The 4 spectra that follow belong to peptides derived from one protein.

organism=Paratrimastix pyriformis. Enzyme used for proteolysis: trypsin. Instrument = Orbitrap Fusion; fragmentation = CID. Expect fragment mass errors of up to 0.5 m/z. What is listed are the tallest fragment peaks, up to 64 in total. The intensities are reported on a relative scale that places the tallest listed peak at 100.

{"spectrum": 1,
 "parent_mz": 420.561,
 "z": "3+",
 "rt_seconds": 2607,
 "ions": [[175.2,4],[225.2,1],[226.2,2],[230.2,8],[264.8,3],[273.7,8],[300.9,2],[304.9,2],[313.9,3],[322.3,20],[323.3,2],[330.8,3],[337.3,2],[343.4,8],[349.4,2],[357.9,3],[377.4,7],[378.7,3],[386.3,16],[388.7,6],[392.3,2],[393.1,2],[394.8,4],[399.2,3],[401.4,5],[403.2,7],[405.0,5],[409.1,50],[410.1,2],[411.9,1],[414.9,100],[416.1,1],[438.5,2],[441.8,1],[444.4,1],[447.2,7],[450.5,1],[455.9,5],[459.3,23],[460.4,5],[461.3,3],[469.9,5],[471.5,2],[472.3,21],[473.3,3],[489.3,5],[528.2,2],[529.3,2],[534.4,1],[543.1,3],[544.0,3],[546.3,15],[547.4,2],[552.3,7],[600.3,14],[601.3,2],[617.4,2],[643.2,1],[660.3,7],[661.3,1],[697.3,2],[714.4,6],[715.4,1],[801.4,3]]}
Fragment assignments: 175.2 = y1 +R; 322.3 = y2 +F; 459.3 = y3 +H; 546.3 = y4 +S; 273.7 = y4++; 660.3 = y5 +N; 330.8 = y5++; 394.8 = y6++ +Q; 343.4 = b1 +[+229.1629]-L; 472.3 = b2 +E; 600.3 = b3 +Q; 714.4 = b4 +N; 801.4 = b5 +S; 469.9 = b6++ +H; 414.9 = precursor-H2O+++; 460.4 = y3 isotope; 473.3 = b2 isotope; 547.4 = y4 isotope; 601.3 = b3 isotope; 661.3 = y5 isotope; 715.4 = b4 isotope
Plausible peptides:
* [+229.1629]-LEQNSHFR (confidence 99%)

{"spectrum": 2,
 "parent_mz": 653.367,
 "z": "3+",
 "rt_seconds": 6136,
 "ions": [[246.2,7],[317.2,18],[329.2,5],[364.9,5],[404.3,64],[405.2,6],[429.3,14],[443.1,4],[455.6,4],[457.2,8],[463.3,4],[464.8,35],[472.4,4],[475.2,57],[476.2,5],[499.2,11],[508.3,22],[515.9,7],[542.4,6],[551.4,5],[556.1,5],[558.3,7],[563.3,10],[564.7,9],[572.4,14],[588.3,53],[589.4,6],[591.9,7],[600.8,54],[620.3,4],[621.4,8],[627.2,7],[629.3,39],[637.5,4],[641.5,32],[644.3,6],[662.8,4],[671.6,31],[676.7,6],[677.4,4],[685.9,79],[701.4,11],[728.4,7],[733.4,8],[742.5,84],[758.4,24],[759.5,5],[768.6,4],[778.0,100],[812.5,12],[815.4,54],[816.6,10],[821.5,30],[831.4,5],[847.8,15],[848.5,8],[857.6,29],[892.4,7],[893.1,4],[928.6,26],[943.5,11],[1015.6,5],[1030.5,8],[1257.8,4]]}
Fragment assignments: 246.2 = y2 +AR; 317.2 = y3 +A; 404.3 = y4 +S; 475.2 = y5 +A; 588.3 = y6 +L; 701.4 = y7 +I; 758.4 = y8 +G; 943.5 = y10 +QG; 472.4 = y10++; 1030.5 = y11 +S; 515.9 = y11++; 551.4 = y12++ +A; 644.3 = y14++ +GE; 329.2 = b1 +[+229.1629]-V; 558.3 = b4 +AGT; 671.6 = b5 +L; 728.4 = b6 +G; 928.6 = b8 +EA; 464.8 = b8++; 1015.6 = b9 +S; 508.3 = b9++; 572.4 = b10++ +Q; 600.8 = b11++ +G; 1257.8 = b12 +G; 629.3 = b12++; 685.9 = b13++ +I; 742.5 = b14++ +L; 778.0 = b15++ +A; 821.5 = b16++ +S; 892.4 = b18++ +AA; 499.2 = b9-H2O++; 563.3 = b10-H2O++; 591.9 = b11-H2O++; 733.4 = b14-H2O++; 812.5 = b16-H2O++; 429.3 = a3 or b7++; 457.2 = b3 or y5-H2O; 815.4 = y9 or y18++; 405.2 = y4 isotope; 476.2 = y5 isotope; 589.4 = y6 isotope; 759.5 = y8 isotope
Plausible peptides:
* [+229.1629]-VAGTLGEASQGGILASAAR (confidence 99%)

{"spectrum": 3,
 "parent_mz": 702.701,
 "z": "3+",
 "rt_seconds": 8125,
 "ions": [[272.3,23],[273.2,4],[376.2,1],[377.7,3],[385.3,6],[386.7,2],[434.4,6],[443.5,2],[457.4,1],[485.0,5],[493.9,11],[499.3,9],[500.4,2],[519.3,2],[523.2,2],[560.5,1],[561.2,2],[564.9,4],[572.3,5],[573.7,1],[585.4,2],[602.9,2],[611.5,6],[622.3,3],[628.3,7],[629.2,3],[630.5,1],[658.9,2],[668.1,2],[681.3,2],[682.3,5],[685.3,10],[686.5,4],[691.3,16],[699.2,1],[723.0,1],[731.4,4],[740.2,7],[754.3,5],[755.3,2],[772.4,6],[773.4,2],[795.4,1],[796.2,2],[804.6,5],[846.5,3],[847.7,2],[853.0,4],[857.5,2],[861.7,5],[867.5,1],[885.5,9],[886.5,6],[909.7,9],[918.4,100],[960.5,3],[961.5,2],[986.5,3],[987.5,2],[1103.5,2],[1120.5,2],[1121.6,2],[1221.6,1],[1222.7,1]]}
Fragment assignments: 272.3 = y2 +PR; 385.3 = y3 +L; 499.3 = y4 +N; 628.3 = y5 +E; 846.5 = y7 +FA; 960.5 = y8 +N; 1120.5 = y9 +C[+57.0215]; 572.3 = b4; 685.3 = b5 +L; 772.4 = b6 +S; 885.5 = b7 +L; 986.5 = b8 +T; 493.9 = b8++; 804.6 = b13++; 918.4 = b15++ +NL; 682.3 = y6-NH3; 564.9 = b9-H2O++; 500.4 = y4 isotope; 629.2 = y5 isotope; 686.5 = b5 isotope; 773.4 = b6 isotope; 886.5 = b7 isotope; 961.5 = y8 isotope; 987.5 = b8 isotope
Plausible peptides:
* [+229.1629]-GGIDLSLTC[+57.0215]NFAENLPR (confidence 99%)

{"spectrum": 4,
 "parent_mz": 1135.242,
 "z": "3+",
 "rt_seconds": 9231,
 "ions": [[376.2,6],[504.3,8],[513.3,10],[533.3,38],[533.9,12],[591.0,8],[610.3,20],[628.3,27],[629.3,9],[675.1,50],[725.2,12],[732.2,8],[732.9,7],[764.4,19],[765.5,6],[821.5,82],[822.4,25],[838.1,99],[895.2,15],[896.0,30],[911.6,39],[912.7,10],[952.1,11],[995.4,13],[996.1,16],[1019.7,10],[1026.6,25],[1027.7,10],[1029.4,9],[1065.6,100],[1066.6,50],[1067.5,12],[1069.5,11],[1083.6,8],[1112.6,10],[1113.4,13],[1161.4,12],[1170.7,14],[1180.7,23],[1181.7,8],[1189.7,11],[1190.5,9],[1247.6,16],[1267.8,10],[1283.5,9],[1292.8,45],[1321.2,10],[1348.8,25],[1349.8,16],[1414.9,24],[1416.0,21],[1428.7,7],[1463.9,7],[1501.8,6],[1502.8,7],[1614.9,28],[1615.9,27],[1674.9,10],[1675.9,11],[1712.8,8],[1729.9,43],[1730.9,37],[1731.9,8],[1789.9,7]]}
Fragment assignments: 376.2 = y1 +K[+229.1629]; 504.3 = y2 +Q; 764.4 = y4 +PY; 821.5 = y5 +G; 1065.6 = y7 +PF; 533.3 = y7++; 1348.8 = y10 +PAD; 675.1 = y10++; 1463.9 = y11 +D; 1674.9 = y13 +PN; 838.1 = y13++; 1789.9 = y14 +D; 952.1 = y15++ +L; 995.4 = y16++ +S; 1069.5 = y17++ +F; 1189.7 = y20++ +GPS; 1247.6 = y21++ +D; 1502.8 = y26++; 513.3 = b3 +[+229.1629]-VAI; 628.3 = b4 +D; 911.6 = b7 +PSV; 1026.6 = b8 +D; 1083.6 = b9 +G; 1267.8 = b11 +PS; 1414.9 = b12 +F; 1501.8 = b13 +S; 1614.9 = b14 +L; 1729.9 = b15 +D; 1019.7 = b18-H2O++; 591.0 = y8++ or b10++; 1112.6 = y18++ or b20++; 1161.4 = y19++ or b21-H2O++; 1180.7 = y8 or b10; 629.3 = b4 isotope; 765.5 = y4 isotope; 822.4 = y5 isotope; 912.7 = b7 isotope; 1027.7 = b8 isotope; 1066.6 = y7 isotope; 1349.8 = y10 isotope; 1416.0 = b12 isotope; 1615.9 = b14 isotope; 1675.9 = y13 isotope; 1730.9 = b15 isotope
Plausible peptides:
* [+229.1629]-VAIDPSVDGPSFSLDPNDPADPFGPYQK[+229.1629] (confidence 99%)

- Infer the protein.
  Duf1000 Domain of Thioredoxin-Li 1 (PAPYR_4076, A0ABQ8UNG1).

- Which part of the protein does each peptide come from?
  LEQNSHFR (132-139), VAGTLGEASQGGILASAAR (163-181), GGIDLSLTCNFAENLPR (264-280), VAIDPSVDGPSFSLDPNDPADPFGPYQK (324-351).

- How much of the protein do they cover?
  Covered residues: 72/920 (8%).